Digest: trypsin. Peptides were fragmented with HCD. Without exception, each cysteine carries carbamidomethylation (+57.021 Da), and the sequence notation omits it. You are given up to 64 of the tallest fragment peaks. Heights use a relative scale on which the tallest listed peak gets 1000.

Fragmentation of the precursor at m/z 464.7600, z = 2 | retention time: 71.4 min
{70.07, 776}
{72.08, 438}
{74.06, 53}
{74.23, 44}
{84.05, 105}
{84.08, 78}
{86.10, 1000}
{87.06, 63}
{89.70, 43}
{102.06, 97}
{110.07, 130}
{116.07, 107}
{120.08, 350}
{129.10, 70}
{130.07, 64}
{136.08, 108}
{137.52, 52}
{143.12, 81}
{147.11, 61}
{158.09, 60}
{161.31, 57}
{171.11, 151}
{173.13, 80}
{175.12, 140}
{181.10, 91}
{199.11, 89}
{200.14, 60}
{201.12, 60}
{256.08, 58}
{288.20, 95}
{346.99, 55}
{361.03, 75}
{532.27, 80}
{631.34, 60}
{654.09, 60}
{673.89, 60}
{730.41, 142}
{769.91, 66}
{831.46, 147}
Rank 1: PTVVDEIR
Confidence: 0.99
Alternatives: none
Formula: C40H69N11O14 | Theoretical neutral mass: 927.5025 Da | Error: +3.1 ppm | Cleavages seen: 6 of 7 | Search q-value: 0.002 | Precursor neutral mass: 927.505 Da | Peptide ends: one end was not made by the enzyme
Annotation: 86.10 [Imm-L/I], 70.07 [Imm-P], 72.08 [Imm-V], 171.11 [a2], 831.46 [y7], 730.41 [y6], 175.12 [y1], 84.05 [Imm-E-H2O], 102.06 [Imm-E], 288.20 [y2], 181.10 [b2-H2O], 199.11 [b2], 532.27 [y4], 173.13 [int(TV-CO)], 158.09 [y1-NH3], 201.12 [int(TV)], 631.34 [y5], 74.06 [Imm-T]